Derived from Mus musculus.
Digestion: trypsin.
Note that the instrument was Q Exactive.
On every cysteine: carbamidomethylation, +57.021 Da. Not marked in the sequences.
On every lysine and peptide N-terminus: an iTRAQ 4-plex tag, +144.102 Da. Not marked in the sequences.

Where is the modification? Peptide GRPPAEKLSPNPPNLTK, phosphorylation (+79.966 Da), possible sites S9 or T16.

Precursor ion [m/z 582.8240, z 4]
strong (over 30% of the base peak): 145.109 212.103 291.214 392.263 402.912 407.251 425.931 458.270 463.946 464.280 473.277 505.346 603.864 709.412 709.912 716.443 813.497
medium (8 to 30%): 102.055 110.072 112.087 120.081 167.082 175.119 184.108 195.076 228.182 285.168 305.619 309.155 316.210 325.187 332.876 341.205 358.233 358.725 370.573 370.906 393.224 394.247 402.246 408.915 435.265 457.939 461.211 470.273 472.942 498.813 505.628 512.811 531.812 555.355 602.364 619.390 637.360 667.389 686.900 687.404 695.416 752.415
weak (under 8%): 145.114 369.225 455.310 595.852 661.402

It is S9, and not T16, that fits y2 at 392.263, y6++ at 407.251 and y5 at 716.443. It is on S9, making the peptide GRPPAEKLS(ph)PNPPNLTK.

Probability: 99%
Fragment annotation: {"102.055": "imm. E", "112.087": "imm. R-NH3", "145.109": "whole tag", "291.214": "y1", "309.155": "int. PNP", "325.187": "int. PNL", "341.205": "b2-NH3", "358.233": "b2", "358.725": "y5++", "392.263": "y2", "407.251": "y6++", "505.346": "y3", "512.811": "b7++", "602.364": "y4-NH3", "603.864": "b9-H3PO4++", "619.390": "y4", "667.389": "int. PPAEK", "709.412": "b11-H3PO4++", "709.912": "b11-H3PO4++ M+1", "716.443": "y5", "752.415": "b6", "813.497": "y6"}